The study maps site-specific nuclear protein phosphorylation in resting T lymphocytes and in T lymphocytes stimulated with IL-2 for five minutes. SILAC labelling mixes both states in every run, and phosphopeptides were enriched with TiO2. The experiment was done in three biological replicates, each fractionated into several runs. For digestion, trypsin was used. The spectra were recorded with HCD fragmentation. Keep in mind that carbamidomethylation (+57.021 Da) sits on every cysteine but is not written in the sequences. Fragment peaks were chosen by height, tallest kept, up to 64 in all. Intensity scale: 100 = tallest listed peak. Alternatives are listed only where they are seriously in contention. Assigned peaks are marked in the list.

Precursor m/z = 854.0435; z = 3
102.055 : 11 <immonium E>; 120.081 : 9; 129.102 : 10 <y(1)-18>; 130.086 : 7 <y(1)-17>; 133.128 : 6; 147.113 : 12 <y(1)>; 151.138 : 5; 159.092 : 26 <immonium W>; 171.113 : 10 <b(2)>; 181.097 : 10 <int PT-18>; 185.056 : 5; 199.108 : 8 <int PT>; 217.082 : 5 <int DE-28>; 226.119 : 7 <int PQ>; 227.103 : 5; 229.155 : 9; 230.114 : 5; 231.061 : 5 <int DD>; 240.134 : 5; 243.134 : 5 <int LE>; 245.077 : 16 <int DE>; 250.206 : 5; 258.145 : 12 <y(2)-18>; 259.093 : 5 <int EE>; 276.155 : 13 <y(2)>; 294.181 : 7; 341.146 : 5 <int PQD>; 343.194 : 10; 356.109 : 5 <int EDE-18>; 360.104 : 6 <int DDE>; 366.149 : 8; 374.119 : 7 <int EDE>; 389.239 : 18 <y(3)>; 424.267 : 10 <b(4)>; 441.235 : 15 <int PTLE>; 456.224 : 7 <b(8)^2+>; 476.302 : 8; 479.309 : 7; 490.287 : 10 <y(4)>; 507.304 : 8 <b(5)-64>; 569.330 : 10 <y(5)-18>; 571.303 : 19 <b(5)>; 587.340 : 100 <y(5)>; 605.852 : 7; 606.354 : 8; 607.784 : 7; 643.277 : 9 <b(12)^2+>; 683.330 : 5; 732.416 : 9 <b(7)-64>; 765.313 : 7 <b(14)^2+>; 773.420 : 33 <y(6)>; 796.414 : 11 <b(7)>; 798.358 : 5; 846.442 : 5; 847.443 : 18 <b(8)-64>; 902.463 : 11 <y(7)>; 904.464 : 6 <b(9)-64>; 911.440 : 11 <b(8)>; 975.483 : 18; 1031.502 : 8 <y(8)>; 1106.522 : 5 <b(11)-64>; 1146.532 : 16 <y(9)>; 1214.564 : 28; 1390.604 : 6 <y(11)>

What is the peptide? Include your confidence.
LGPRM[Oxidation]PQDGSDDEDEEWPTLEK (prob. 99%)

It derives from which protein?
Bystin (BYSL, Q13895), residues 89 to 110.